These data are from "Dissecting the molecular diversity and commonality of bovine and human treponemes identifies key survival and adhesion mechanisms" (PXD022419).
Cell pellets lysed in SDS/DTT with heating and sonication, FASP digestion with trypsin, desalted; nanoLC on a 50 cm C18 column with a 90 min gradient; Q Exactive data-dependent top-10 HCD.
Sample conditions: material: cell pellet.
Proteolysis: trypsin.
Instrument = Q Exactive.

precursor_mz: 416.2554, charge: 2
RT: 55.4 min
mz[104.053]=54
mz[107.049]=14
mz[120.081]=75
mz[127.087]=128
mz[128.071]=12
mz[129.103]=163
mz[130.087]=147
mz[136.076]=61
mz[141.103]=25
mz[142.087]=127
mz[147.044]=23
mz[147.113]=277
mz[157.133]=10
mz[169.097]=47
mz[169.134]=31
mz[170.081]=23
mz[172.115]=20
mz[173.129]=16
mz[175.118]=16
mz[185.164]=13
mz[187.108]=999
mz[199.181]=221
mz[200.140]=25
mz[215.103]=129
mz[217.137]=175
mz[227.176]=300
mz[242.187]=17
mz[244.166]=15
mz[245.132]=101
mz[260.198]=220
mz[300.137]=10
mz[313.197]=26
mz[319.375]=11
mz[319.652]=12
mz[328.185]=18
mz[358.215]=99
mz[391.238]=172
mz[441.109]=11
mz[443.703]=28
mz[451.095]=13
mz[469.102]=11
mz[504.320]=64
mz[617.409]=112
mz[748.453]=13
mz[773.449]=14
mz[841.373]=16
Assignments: {"147.113": "y1", "260.198": "y2", "391.238": "y3", "504.320": "y4", "617.409": "y5", "215.103": "b2", "328.185": "b3", "129.103": "y1-H2O", "130.087": "y1-NH3", "242.187": "y2-H2O", "187.108": "a2", "199.181": "int(LI-CO)", "217.137": "int(IM-CO)", "227.176": "int(LI)", "245.132": "int(IM)", "358.215": "int(LIM)", "104.053": "imm(M)"}
Best hit: DVLIMLK
Probability: 99%
Molecular formula: C38H70N8O10S | Calculated monoisotopic mass: 830.4936 Da | Matched intensity: 79% | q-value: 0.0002 | Protein match: Fructose-bisphosphate aldolase class 1 (fda, A0AA87NQC8)